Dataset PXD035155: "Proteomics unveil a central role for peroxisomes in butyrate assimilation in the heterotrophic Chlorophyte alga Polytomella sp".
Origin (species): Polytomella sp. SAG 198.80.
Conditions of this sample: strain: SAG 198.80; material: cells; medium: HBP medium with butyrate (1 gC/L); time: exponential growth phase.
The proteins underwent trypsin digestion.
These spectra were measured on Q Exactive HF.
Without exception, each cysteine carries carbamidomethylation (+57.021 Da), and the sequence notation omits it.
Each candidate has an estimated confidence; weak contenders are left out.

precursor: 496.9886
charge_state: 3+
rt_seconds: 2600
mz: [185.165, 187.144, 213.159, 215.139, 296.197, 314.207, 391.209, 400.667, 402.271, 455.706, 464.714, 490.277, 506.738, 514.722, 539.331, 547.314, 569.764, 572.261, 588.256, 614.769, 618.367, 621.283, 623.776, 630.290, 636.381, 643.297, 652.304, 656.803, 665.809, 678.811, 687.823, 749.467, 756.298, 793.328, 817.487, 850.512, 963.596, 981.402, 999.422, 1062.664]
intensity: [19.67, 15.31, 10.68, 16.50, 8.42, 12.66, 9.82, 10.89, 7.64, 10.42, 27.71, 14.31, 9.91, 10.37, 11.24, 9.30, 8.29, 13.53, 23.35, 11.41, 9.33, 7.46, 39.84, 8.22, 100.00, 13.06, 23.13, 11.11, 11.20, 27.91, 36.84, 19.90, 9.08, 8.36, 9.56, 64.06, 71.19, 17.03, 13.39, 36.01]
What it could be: {"VLTLVLTLPHGVVK": "99%"}
Monoisotopic mass: 1487.9439 Da; Intensity explained: 52%; Bonds covered: 9 of 13; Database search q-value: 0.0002; Source protein: Peptidase M20 dimerisation domain-containing protein (PPAR00522_LOCUS15476, A0A7S0VFN2); Precursor neutral mass: 1487.944 Da
Peak assignments: {"y4": 402.271, "y5": 539.331, "y6": 636.381, "y7": 749.467, "y8": 850.512, "y9": 963.596, "y10": 1062.664, "b2": 213.159, "b3": 314.207, "b3-H2O": 296.197, "a2": 185.165, "int(LT-CO)": 187.144, "int(LT)": 215.139, "int(PHGV)": 391.209, "int(PHGVV)": 490.277}